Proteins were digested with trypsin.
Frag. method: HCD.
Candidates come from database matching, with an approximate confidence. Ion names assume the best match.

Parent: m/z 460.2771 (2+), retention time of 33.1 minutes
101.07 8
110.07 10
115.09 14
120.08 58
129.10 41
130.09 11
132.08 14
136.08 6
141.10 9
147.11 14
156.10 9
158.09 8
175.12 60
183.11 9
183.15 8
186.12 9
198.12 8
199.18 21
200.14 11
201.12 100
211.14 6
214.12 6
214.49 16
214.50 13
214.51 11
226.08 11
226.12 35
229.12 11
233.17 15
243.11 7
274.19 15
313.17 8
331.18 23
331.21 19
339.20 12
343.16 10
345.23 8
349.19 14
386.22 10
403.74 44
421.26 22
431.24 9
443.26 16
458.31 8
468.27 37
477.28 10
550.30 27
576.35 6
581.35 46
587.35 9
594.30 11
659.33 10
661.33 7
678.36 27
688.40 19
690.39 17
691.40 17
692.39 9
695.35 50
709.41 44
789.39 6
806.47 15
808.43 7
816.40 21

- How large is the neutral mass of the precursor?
  918.540 Da, found by subtracting 1.00728 from the m/z and multiplying the difference by 2.

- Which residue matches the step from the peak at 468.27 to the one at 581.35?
  A difference of 113.08 is observed; it matches leucine or isoleucine (L/I), residue mass 113.08.

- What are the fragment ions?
  m/z 175.12: y1 +R
m/z 274.19: y2 +V
m/z 331.21: y3 +G
m/z 468.27: y4 +H
m/z 581.35: y5 +L
m/z 709.41: y6 +Q
m/z 403.74: y7(2+) +P
m/z 211.14: b2 +LP
m/z 339.20: b3 +Q
m/z 158.09: y1-NH3
m/z 692.39: y6-NH3
m/z 183.15: a2
m/z 101.07: immonium Q
m/z 110.07: immonium H

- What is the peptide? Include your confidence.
  LPQLHGVR
Probability: 99%

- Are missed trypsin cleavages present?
  No site was missed.

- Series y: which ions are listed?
  y1, y2, y3, y4, y5, y6 and y7.